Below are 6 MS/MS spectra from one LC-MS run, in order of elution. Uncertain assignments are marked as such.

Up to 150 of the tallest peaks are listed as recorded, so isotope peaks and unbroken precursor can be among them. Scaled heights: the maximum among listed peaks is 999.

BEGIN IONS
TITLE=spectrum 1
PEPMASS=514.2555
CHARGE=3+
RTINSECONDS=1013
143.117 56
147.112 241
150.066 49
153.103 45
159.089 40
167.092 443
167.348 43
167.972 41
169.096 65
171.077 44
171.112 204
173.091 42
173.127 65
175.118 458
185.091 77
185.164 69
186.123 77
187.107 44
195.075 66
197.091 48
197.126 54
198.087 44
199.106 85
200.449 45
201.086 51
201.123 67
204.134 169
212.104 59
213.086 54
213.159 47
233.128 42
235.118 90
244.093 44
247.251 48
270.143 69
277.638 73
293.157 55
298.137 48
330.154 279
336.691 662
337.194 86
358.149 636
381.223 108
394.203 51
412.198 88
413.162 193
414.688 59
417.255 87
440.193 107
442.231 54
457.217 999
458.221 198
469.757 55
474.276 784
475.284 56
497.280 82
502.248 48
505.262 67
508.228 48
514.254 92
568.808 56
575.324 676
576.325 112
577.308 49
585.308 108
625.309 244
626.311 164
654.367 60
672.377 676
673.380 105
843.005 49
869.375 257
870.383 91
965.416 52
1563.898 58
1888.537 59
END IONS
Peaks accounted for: 175.118 -> y1 +R, 417.255 -> y4 +GGK, 474.276 -> y5 +G, 575.324 -> y6 +T, 672.377 -> y7 +P, 336.691 -> y7++, 394.203 -> y8++ +D, 358.149 -> b2 +H[Carbamidomethyl]Y, 457.217 -> b3 +V, 277.638 -> b4++ +P, 625.309 -> b5 +A, 869.375 -> b7 +ED, 654.367 -> y7-H2O, 167.092 -> a1, 330.154 -> a2, 514.254 -> p+++, 169.096 -> internal-PA, 171.112 -> internal-PT-CO, 173.091 -> internal-AE-CO, 185.091 -> internal-DP-CO, 186.123 -> internal-GK, 197.126 -> internal-VP, 199.106 -> internal-PT, 201.086 -> internal-AE, 213.086 -> internal-DP, 298.137 -> internal-PAE, 413.162 -> internal-PAED, 337.194 -> y7++ iso1, 458.221 -> b3 iso1, 475.284 -> y5 iso1, 576.325 -> y6 iso1, 626.311 -> b5 iso1, 673.380 -> y7 iso1, 870.383 -> b7 iso1
Candidate sequences: {"H[Carbamidomethyl]YVPAEDPTGGGKR": "40%", "[Carbamidomethyl]-HYVPAEDPTGGGKR": "30%"}

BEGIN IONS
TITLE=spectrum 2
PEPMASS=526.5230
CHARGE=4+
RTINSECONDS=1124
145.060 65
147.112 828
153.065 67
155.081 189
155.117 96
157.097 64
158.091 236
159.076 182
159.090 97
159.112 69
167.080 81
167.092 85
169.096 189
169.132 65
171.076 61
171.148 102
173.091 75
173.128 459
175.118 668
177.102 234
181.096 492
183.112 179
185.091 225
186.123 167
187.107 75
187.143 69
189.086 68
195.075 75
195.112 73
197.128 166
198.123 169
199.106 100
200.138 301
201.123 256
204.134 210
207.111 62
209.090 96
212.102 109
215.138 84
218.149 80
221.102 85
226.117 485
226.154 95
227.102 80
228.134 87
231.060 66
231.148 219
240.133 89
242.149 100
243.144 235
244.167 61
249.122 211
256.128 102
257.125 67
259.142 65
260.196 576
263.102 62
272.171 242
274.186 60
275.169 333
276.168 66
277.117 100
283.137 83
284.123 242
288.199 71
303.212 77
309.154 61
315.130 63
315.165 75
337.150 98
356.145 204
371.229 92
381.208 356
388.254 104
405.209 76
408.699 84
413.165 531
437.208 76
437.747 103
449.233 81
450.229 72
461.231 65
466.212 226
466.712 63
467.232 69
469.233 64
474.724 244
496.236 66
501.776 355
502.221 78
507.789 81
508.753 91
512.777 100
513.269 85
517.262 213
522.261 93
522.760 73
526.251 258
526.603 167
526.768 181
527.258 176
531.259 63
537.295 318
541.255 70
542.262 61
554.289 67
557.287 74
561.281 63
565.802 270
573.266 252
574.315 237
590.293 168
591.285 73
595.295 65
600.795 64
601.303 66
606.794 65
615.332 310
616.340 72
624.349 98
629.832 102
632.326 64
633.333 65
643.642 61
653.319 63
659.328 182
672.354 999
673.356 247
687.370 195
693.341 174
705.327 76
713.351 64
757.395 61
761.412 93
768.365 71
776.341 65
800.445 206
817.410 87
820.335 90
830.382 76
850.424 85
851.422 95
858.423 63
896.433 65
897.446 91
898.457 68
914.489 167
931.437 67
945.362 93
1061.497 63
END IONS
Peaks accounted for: 147.112 -> y1 +K, 260.196 -> y2 +I, 672.354 -> y5 +PE[Carbamidomethyl]E, 800.445 -> y6 +K, 914.489 -> y7 +N, 693.341 -> y11++, 757.395 -> y12++ +K, 276.168 -> b2 +KF, 405.209 -> b3 +E, 590.293 -> b5 +NA, 240.133 -> b6+++ +K, 474.724 -> b8++ +DD, 531.259 -> b9++ +L, 595.295 -> b10++ +Q, 371.229 -> y3-H2O, 557.287 -> y4-H2O, 449.233 -> y7-NH3++, 512.777 -> y8-H2O++, 513.269 -> y8-NH3++, 259.142 -> b2-NH3, 502.221 -> b4-NH3, 573.266 -> b5-NH3, 408.699 -> b7-NH3++, 466.212 -> b8-NH3++, 522.261 -> p-NH3++++, 315.130 -> internal-ENA, 315.165 -> internal-AKD, 413.165 -> internal-PE[Carbamidomethyl]E, 526.251 -> internal-PE[Carbamidomethyl]EI, 541.255 -> internal-KPE[Carbamidomethyl]E, 466.712 -> b8-NH3++ iso1, 527.258 -> internal-PE[Carbamidomethyl]EI iso1, 673.356 -> y5 iso1
Candidate sequences: {"KFENAKDDLQNKPE[Carbamidomethyl]EIK": "60%", "KFENAKDDLQNKPEE[Carbamidomethyl]IK": "15%"}

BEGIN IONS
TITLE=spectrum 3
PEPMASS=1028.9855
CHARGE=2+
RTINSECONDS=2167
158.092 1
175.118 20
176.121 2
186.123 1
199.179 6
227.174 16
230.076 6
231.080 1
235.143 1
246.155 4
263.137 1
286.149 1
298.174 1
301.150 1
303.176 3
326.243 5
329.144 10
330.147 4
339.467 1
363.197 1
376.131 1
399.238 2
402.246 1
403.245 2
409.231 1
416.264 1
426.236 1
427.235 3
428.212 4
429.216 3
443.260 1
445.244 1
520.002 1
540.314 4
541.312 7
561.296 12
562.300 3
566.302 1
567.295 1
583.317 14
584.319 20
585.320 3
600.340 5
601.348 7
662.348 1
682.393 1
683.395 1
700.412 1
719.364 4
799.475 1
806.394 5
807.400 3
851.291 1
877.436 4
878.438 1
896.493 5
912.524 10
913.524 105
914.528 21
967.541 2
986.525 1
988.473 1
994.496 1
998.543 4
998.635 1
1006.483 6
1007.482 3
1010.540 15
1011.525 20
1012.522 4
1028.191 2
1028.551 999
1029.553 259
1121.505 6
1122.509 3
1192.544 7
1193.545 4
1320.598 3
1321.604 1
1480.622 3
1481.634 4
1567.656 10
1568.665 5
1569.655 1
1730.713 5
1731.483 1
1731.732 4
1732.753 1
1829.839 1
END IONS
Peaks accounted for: 175.118 -> y1 +R, 363.197 -> y3 +ST, 561.296 -> y5 +PT, 662.348 -> y6 +T, 719.364 -> y7 +G, 806.394 -> y8 +S, 877.436 -> y9 +A, 1006.483 -> y10 +E, 1121.505 -> y11 +D, 1192.544 -> y12 +A, 1320.598 -> y13 +Q, 1480.622 -> y14 +C[Carbamidomethyl], 1567.656 -> y15 +S, 1730.713 -> y16 +Y, 227.174 -> b2 +IL, 326.243 -> b3 +V, 158.092 -> y1-NH3, 988.473 -> y10-H2O, 199.179 -> a2, 176.121 -> y1 iso1, 562.300 -> y5 iso1, 807.400 -> y8 iso1, 878.438 -> y9 iso1, 1007.482 -> y10 iso1, 1122.509 -> y11 iso1, 1193.545 -> y12 iso1, 1321.604 -> y13 iso1, 1481.634 -> y14 iso1, 1568.665 -> y15 iso1, 1569.655 -> y15 iso2, 1731.732 -> y16 iso1
Candidate sequences: {"ILVYSC[Carbamidomethyl]QADEASGTPTSTR isolated at M+1": "99%"}

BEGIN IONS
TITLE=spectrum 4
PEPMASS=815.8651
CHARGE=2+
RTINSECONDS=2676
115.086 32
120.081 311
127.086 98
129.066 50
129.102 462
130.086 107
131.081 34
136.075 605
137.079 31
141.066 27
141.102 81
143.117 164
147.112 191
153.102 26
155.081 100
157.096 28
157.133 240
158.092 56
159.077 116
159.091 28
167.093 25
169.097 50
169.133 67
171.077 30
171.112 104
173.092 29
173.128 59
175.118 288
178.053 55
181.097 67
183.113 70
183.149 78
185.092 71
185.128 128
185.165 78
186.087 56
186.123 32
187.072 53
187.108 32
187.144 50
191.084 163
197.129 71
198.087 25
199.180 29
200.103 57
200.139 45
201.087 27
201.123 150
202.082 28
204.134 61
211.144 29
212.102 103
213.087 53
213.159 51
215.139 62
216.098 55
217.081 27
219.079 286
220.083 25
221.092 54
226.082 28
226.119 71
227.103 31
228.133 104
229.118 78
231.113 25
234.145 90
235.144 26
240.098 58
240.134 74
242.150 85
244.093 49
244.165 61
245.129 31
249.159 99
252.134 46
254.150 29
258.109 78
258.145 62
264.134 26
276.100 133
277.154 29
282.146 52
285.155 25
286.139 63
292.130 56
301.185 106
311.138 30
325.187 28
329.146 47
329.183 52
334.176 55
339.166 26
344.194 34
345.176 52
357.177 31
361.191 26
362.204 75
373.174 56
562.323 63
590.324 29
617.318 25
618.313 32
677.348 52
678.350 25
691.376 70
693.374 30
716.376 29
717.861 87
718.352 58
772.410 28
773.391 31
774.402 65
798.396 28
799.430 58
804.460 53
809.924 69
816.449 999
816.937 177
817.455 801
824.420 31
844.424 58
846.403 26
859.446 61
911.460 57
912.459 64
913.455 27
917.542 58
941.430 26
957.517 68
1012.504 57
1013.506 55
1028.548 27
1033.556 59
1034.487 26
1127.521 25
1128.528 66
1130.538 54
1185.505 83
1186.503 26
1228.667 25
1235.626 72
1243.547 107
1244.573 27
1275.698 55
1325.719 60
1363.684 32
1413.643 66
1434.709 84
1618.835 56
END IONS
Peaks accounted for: 147.112 -> y1 +K, 234.145 -> y2 +S, 362.204 -> y3 +Q, 562.323 -> y5 +SL, 677.348 -> y6 +D, 824.420 -> y7 +F, 911.460 -> y8 +S, 1012.504 -> y9 +T, 1127.521 -> y10 +D, 219.079 -> b2 +M[Oxidation]A, 276.100 -> b3 +G, 129.102 -> y1-H2O, 130.086 -> y1-NH3, 344.194 -> y3-H2O, 345.176 -> y3-NH3, 155.081 -> b2-CH4SO, 212.102 -> b3-CH4SO, 325.187 -> b4-CH4SO, 191.084 -> a2, 120.081 -> imm F, 220.083 -> b2 iso1, 678.350 -> y6 iso1, 912.459 -> y8 iso1, 913.455 -> y8 iso2, 1013.506 -> y9 iso1
Candidate sequences: {"M[Oxidation]AGLDDTSFDSLQSK": "99%"}

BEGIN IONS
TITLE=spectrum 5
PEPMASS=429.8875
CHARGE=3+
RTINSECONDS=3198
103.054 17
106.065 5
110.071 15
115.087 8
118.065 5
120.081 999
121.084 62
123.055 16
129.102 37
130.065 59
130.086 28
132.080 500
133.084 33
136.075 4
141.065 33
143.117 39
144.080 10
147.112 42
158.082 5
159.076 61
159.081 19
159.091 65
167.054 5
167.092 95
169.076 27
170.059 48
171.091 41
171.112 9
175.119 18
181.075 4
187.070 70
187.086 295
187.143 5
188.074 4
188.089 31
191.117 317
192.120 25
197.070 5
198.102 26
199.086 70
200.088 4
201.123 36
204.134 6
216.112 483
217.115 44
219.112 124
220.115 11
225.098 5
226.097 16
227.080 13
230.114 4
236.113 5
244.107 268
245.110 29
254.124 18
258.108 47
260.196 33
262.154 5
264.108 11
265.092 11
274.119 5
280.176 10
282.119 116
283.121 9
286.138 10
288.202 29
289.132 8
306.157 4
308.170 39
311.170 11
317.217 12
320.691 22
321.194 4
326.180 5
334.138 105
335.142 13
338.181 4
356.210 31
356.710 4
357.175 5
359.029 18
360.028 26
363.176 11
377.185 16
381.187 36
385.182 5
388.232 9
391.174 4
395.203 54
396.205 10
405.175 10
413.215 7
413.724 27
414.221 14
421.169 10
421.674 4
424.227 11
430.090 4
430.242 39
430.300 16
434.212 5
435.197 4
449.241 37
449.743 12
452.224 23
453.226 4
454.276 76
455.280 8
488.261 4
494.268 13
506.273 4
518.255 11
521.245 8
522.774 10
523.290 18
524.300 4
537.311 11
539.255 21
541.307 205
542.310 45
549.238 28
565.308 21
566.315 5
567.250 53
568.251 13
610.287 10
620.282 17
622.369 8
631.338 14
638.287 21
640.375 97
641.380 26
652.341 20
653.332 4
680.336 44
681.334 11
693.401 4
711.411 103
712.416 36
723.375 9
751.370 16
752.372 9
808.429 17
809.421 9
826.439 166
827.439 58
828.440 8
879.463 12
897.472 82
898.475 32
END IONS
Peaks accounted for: 147.112 -> y1 +K, 260.196 -> y2 +L, 454.276 -> y3 +H[Carbamidomethyl], 541.307 -> y4 +S, 640.375 -> y5 +V, 320.691 -> y5++, 711.411 -> y6 +A, 356.210 -> y6++, 826.439 -> y7 +D, 413.724 -> y7++, 897.472 -> y8 +A, 449.241 -> y8++, 522.774 -> y9++ +F, 244.107 -> b2 +GW, 391.174 -> b3 +F, 129.102 -> y1-H2O, 130.086 -> y1-NH3, 262.154 -> y4-H2O++, 622.369 -> y5-H2O, 693.401 -> y6-H2O, 808.429 -> y7-H2O, 879.463 -> y8-H2O, 226.097 -> b2-H2O, 216.112 -> a2, 363.176 -> a3, 143.117 -> internal-AV-CO, 159.076 -> internal-AD-CO, 171.112 -> internal-AV, 187.070 -> internal-AD, 191.117 -> internal-FA-CO, 219.112 -> internal-FA, 254.124 -> internal-SH[Carbamidomethyl]-CO, 258.108 -> internal-ADA, 264.108 -> internal-SH[Carbamidomethyl]-H2O, 280.176 -> internal-H[Carbamidomethyl]L-CO, 282.119 -> internal-SH[Carbamidomethyl], 286.138 -> internal-DAV, 308.170 -> internal-H[Carbamidomethyl]L, 334.138 -> internal-FAD, 357.175 -> internal-ADAV, 381.187 -> internal-VSH[Carbamidomethyl], 395.203 -> internal-SH[Carbamidomethyl]L, 405.175 -> internal-FADA, 452.224 -> internal-AVSH[Carbamidomethyl], 494.268 -> internal-VSH[Carbamidomethyl]L, 110.071 -> imm H, 120.081 -> imm F, 159.091 -> imm W, 121.084 -> imm F iso1, 188.074 -> internal-AD iso1, 192.120 -> internal-FA-CO iso1, 217.115 -> a2 iso1, 220.115 -> internal-FA iso1, 245.110 -> b2 iso1, 283.121 -> internal-SH[Carbamidomethyl] iso1, 321.194 -> y5++ iso1, 335.142 -> internal-FAD iso1, 356.710 -> y6++ iso1, 396.205 -> internal-SH[Carbamidomethyl]L iso1, 449.743 -> y8++ iso1, 453.226 -> internal-AVSH[Carbamidomethyl] iso1, 455.280 -> y3 iso1, 542.310 -> y4 iso1, 641.380 -> y5 iso1, 712.416 -> y6 iso1, 827.439 -> y7 iso1, 828.440 -> y7 iso2, 898.475 -> y8 iso1
Candidate sequences: {"GWFADAVSH[Carbamidomethyl]LK": "70%"}

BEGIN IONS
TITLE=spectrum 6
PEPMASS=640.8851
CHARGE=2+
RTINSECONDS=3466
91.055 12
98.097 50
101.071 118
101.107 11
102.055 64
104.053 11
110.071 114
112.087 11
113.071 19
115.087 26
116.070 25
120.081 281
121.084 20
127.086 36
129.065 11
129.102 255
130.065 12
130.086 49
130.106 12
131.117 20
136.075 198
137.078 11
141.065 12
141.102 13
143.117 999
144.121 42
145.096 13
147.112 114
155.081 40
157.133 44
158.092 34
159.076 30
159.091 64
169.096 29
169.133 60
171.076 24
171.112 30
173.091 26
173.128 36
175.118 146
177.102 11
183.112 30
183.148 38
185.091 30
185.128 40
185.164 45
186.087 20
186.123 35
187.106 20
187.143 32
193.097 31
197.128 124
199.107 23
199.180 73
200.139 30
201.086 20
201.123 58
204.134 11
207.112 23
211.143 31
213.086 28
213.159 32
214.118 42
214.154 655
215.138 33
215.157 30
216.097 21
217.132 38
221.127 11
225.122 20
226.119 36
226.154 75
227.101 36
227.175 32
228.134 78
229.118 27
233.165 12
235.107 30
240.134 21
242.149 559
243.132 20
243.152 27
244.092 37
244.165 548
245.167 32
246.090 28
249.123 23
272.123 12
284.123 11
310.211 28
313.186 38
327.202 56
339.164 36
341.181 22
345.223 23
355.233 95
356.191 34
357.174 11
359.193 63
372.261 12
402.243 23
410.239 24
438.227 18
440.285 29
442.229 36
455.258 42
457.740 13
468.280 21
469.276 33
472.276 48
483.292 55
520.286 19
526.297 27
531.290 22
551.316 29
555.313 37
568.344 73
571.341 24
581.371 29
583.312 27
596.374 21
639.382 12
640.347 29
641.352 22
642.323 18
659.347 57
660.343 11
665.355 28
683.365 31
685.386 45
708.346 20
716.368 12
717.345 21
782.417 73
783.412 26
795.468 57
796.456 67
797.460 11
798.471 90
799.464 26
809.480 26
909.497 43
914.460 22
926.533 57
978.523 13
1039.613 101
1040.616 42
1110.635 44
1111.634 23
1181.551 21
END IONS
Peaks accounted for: 147.112 -> y1 +K, 244.165 -> y2 +P, 359.193 -> y3 +D, 472.276 -> y4 +I, 571.341 -> y5 +V, 685.386 -> y6 +N, 798.471 -> y7 +L, 926.533 -> y8 +Q, 1039.613 -> y9 +L, 1110.635 -> y10 +A, 171.112 -> b1 +[Carbamidomethyl]-L, 242.149 -> b2 +A, 355.233 -> b3 +L, 483.292 -> b4 +Q, 596.374 -> b5 +L, 809.480 -> b7 +NV, 129.102 -> y1-H2O, 130.086 -> y1-NH3, 226.154 -> y2-H2O, 341.181 -> y3-H2O, 909.497 -> y8-NH3, 455.258 -> y8-NH3++, 143.117 -> a1, 214.154 -> a2, 157.133 -> internal-AL-CO, 185.091 -> internal-DP-CO, 185.128 -> internal-AL, 185.164 -> internal-VI-CO, 186.123 -> internal-NV-CO, 200.139 -> internal-LN-CO, 201.123 -> internal-ID-CO, 213.086 -> internal-DP, 213.159 -> internal-VI, 214.118 -> internal-NV, 228.134 -> internal-LN, 229.118 -> internal-ID, 313.186 -> internal-ALQ, 327.202 -> internal-LNV, 356.191 -> internal-QLN, 440.285 -> internal-LNVI, 442.229 -> internal-NVID, 469.276 -> internal-LQLN, 101.071 -> imm Q, 101.107 -> imm K, 130.106 -> y1-H2O iso1, 144.121 -> a1 iso1, 215.157 -> a2 iso1, 243.152 -> b2 iso1, 245.167 -> y2 iso1, 1040.616 -> y9 iso1, 1111.634 -> y10 iso1
Candidate sequences: {"[Carbamidomethyl]-LALQLNVIDPK": "90%"}

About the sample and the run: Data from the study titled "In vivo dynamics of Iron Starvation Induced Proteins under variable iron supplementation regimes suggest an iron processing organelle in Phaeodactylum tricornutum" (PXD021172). This sample is of Phaeodactylum tricornutum origin. The study follows the in vivo localisation of fluorescently tagged iron starvation induced proteins in the diatom Phaeodactylum tricornutum under different iron sources and iron status. A global proteomic analysis compared iron-deficient cells with iron-deficient cells exposed to the siderophore-analogue gallium-desferrichrome (Ga(III)-DFCH) to identify cellular responses to siderophores. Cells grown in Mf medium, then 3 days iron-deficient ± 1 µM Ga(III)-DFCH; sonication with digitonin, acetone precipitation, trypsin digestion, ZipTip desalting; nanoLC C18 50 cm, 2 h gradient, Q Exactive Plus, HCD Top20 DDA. The sample: material: cells. Proteolysis was carried out with trypsin. Tandem mass spectra were obtained on Q Exactive Plus.